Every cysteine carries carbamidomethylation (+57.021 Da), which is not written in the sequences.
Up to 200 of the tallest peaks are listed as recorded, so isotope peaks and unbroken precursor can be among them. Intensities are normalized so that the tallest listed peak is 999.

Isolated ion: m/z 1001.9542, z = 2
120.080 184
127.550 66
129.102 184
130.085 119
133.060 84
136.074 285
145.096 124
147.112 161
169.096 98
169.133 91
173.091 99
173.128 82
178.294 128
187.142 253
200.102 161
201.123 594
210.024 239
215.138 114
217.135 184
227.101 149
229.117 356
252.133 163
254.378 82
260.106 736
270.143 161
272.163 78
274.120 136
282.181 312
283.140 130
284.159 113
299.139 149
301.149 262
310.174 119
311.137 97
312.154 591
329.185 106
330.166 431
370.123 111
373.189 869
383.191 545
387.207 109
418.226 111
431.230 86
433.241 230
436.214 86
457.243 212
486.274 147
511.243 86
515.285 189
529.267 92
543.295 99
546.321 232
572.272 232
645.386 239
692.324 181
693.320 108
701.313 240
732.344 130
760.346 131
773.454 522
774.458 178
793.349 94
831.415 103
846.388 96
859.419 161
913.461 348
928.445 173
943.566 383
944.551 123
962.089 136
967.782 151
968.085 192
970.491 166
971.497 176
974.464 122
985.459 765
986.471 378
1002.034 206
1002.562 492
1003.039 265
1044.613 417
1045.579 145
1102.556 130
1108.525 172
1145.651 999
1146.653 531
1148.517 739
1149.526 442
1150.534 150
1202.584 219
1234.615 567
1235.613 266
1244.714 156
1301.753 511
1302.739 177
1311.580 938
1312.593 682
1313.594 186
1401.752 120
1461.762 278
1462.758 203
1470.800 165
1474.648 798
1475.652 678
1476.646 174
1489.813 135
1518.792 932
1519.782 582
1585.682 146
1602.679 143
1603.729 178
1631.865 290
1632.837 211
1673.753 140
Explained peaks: y10 (1311.580); y11 (1474.648); y8 (985.459); y9 (1148.517); y10 isotope (1312.593); y11 isotope (1475.652); a2 (201.123); b3-H2O (312.154); b4-H2O (383.191); y9 isotope (1149.526); b3 (330.166); b2 (229.117); immonium Y (136.074); internal-TAQ (301.149); y5 (701.313); y4 (572.272); y3 (457.243); y10 2nd isotope (1313.594); y1-H2O (129.102); immonium F (120.080); b6 (692.324); y11 2nd isotope (1476.646); y7 (928.445); y1 (147.112); y9 2nd isotope (1150.534); y12-NH3 (1585.682); y12 (1602.679); y13 (1673.753); internal-TAQ-H2O (283.140); y1-NH3 (130.085); y2 (310.174); y12-NH3^2+ (793.349); b5 (529.267); b5-H2O (511.243)
Candidates:
- DLTAQYYYGNLEDFYK: 99%
Modified residues: none | Elemental formula: C94H127N19O30 | Calculated monoisotopic mass: 2001.8996 Da | Precursor mass error: -2.9 ppm | Explained intensity: 38% | Cleavages seen: 13 of 15 | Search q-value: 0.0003 | Residues the ladder does not order: D1-L2, N10-L11

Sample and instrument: The proteins underwent trypsin digestion. Spectra from LTQ Orbitrap Elite, fragmentation method HCD.